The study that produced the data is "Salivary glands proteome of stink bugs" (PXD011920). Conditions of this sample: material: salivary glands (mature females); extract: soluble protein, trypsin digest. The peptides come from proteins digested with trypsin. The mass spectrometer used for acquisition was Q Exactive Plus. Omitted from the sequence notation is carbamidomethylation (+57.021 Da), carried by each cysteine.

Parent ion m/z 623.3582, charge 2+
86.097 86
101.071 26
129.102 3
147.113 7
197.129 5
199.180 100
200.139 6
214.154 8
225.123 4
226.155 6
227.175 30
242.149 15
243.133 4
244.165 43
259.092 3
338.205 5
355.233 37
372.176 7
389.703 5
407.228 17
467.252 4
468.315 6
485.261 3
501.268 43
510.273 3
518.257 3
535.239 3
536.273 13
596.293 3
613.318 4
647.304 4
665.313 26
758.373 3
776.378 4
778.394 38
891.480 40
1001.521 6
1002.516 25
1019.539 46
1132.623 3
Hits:
1. LIQLIEEYPK [about even, 50%]
2. LIQLLEEYPK [about even, 50%]
Precursor neutral mass: 1244.702 Da
Ions assigned under the best match:
86.097 86 immonium L/I
101.071 26 immonium Q
129.102 3 y(1)-H2O+
147.113 7 y(1)+
197.129 5 ?
199.180 100 a(2)+
200.139 6 ?
214.154 8 int(IQ-CO)
225.123 4 int(IE-H2O)
226.155 6 y(2)-H2O+
227.175 30 b(2)+
242.149 15 int(IQ)
243.133 4 int(IE)
244.165 43 y(2)+
259.092 3 int(EE)
338.205 5 b(3)-NH3+
355.233 37 b(3)+
372.176 7 int(IEE)
389.703 5 y(6)++
407.228 17 y(3)+
467.252 4 ?
468.315 6 b(4)+
485.261 3 int(LIEE)
501.268 43 y(8)-H2O++
510.273 3 y(8)++
518.257 3 y(4)-H2O+
535.239 3 int(IEEY)
536.273 13 y(4)+
596.293 3 ?
613.318 4 ?
647.304 4 y(5)-H2O+
665.313 26 y(5)+
758.373 3 ?
776.378 4 ?
778.394 38 y(6)+
891.480 40 y(7)+
1001.521 6 y(8)-H2O+
1002.516 25 y(8)-NH3+
1019.539 46 y(8)+
1132.623 3 y(9)+